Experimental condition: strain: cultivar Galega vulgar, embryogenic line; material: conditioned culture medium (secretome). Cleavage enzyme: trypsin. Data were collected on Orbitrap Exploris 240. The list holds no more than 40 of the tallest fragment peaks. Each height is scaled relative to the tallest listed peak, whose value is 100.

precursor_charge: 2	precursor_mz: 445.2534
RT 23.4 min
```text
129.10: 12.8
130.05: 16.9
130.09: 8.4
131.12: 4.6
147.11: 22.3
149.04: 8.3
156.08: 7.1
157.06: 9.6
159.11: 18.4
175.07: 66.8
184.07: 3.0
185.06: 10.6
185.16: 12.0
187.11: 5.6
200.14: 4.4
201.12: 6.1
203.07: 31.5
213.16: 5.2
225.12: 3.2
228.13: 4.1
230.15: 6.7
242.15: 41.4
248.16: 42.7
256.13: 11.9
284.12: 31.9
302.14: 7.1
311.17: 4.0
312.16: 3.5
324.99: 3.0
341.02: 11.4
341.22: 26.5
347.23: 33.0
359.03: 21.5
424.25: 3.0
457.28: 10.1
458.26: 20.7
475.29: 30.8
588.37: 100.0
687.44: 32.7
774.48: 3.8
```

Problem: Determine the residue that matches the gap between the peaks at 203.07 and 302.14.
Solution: Observed 99.07, residue mass 99.07, matched to valine (V).

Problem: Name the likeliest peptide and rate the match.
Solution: DSVLQVTK, high, 99%

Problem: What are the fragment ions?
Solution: 147.11: y1, 248.16: y2, 347.23: y3, 475.29: y4, 588.37: y5, 687.44: y6, 774.48: y7, 203.07: b2, 302.14: b3, 129.10: y1-H2O, 130.09: y1-NH3, 230.15: y2-H2O, 457.28: y4-H2O, 458.26: y4-NH3, 185.06: b2-H2O, 284.12: b3-H2O, 175.07: a2, 159.11: internal SV-CO, 185.16: internal VL-CO, 187.11: internal SV, 200.14: internal QV-CO, 201.12: internal VT, 213.16: internal VL, 228.13: internal QV, 242.15: internal LQ, 341.22: internal VLQ

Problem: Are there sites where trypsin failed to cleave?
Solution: Missed cleavages: none.

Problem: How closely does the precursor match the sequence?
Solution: The error is +0.7 ppm relative to the theoretical m/z of 445.2531.